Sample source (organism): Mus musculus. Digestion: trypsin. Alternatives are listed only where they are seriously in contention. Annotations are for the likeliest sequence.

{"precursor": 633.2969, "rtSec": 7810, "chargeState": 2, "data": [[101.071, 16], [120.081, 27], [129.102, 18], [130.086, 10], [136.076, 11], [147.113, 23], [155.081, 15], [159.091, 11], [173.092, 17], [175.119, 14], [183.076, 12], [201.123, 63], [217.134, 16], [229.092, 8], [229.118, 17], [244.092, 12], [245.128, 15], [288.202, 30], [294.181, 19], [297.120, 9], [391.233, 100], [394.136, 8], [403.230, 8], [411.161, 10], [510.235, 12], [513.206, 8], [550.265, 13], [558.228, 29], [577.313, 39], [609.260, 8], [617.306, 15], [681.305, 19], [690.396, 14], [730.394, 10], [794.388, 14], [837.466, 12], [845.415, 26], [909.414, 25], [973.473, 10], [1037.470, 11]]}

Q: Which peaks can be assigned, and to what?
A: {"a2": 201.12, "y2": 288.20, "y7-CH4SO": 845.42, "y7": 909.41, "y5": 681.31, "b2": 229.12, "Q immonium": 101.07, "y5-CH4SO": 617.31, "y6": 794.39, "y1": 175.12, "y4": 550.27, "y8-H2O²⁺": 510.24, "y8": 1037.47, "y8-CH4SO": 973.47, "y6-CH4SO": 730.39, "y3": 403.23}

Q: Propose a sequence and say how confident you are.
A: DLQDLMM[Oxidation]DLR
Posterior probability: 0.95

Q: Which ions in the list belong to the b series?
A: b2.

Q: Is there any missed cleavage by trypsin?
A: It has none.

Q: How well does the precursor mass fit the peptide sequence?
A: From the calculated m/z, 633.2969, an error of +0.1 ppm follows.